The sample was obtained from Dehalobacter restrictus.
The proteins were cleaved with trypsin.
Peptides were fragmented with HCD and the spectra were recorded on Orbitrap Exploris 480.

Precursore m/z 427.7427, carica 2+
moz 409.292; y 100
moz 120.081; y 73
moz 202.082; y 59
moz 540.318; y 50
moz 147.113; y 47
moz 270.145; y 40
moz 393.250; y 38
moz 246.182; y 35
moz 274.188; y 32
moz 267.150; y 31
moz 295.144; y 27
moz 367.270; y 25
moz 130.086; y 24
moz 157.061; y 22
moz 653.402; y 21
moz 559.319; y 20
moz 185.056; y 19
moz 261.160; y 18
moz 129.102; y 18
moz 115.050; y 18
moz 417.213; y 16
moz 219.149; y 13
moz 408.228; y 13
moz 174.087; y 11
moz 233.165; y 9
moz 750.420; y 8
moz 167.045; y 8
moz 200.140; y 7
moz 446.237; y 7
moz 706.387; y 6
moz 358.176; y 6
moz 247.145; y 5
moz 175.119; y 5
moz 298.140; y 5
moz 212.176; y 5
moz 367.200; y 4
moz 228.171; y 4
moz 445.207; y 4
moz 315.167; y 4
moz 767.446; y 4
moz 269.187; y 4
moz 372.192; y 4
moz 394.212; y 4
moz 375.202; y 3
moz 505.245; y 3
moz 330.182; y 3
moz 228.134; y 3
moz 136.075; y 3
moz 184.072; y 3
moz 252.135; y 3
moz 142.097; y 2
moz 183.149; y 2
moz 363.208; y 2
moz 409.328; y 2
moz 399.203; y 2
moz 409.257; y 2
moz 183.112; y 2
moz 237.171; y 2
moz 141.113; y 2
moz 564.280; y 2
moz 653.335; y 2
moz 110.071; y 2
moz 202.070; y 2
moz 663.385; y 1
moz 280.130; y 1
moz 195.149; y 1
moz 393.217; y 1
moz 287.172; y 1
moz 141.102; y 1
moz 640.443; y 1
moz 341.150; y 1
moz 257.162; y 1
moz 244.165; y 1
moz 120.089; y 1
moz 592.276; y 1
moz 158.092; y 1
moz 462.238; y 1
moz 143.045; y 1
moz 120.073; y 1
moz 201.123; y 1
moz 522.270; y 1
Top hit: SNIFFVK
Certainty: confident, 99%
Alternatives: none in contention
Chemical formula: C42H63N9O10; Intensity explained: 53%; Protein: 4-amino-4-deoxychorismate lyase (GQ588_04875, A0A857DHB6); Position in protein: 175-181; Protein's organism: Dehalobacter restrictus; Precursor neutral mass: 853.471 Da; Residues the ladder does not order: none
Fragment assignments:
mz,ion
120.081,imm. F
129.102,y1-H2O
130.086,y1-NH3
147.113,y1
174.087,a2
184.072,b2-H2O
185.056,b2-NH3
200.140,internal NI-CO
202.082,b2
219.149,internal FV-CO
228.134,internal NI
228.171,y2-H2O
233.165,internal IF-CO
246.182,y2
247.145,internal FV
261.160,internal IF
287.172,a3
298.140,b3-NH3
315.167,b3
375.202,internal NIF
393.250,y3
394.212,internal FFV
445.207,b4-NH3
462.238,b4
522.270,internal NIFF
540.318,y4
592.276,b5-NH3
653.402,y5
750.420,y6-NH3
767.446,y6
Probably co-isolated: FFIGDVR/2 at m/z 427.23, with y1 175.119, y2 274.188, b2 295.144, b3 408.228, y4 446.237, y5 559.319, y6 706.387